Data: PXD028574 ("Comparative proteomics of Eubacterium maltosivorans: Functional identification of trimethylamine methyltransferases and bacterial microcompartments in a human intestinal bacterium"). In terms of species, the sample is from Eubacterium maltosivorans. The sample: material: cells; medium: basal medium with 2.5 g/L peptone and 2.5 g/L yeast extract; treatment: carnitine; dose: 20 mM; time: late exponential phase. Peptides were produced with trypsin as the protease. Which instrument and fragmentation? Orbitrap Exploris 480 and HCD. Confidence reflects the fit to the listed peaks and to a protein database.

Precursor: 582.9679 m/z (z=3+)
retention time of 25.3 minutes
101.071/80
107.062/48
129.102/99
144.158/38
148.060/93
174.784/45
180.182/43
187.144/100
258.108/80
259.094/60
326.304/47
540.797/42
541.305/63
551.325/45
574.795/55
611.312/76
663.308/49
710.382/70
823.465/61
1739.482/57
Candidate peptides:
1) TSHITAVLKEYEVQE (good, 90%)
Monoisotopic mass: 1745.8836 Da
Cleavages seen: 4 of 14
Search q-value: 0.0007
From protein: Large ribosomal subunit protein uL22 (rplV, A0A4P9C8J4)
Protein positions: 100-114
Taxon: Eubacterium maltosivorans
Measured neutral mass: 1745.882 Da
Order taken from the database: T1-A6, K9-Q14
What each peak is:
101.071  Imm-Q
148.060  y1
258.108  y2-18
259.094  y2-17
611.312  b6
710.382  b7
823.465  b8